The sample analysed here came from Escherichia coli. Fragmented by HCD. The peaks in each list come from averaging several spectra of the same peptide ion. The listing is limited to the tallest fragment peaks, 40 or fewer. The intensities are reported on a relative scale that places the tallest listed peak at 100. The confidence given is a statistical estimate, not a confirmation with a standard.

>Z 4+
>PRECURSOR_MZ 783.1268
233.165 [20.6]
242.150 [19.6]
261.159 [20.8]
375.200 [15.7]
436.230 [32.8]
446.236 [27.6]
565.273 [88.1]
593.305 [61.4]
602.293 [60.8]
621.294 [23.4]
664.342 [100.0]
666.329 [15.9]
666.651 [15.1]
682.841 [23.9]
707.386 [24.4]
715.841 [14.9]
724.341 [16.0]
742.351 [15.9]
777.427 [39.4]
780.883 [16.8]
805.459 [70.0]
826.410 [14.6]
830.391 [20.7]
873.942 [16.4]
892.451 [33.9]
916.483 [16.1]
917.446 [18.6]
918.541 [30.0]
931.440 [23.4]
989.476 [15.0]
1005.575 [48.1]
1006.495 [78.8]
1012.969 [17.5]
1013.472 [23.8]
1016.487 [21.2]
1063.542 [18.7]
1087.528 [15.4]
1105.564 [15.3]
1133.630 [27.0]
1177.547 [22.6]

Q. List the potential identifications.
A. YGAHIFHTNDKYIWDYVNDLVEFNR
Reliability: confident
Runners-up: n/a

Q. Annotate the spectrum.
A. int IF-CO 233.17, int IF 261.16, y3 436.23, y4 565.27, b15³⁺ 621.29, y5 664.34, b12²⁺ 724.34, y24⁴⁺ 742.35, y6 777.43, b13²⁺ 780.88, y7 892.45, b15²⁺ 931.44, y24³⁺ 989.48, y8 1006.50, b16²⁺ 1012.97, b16²⁺ iso1 1013.47, y9 1105.56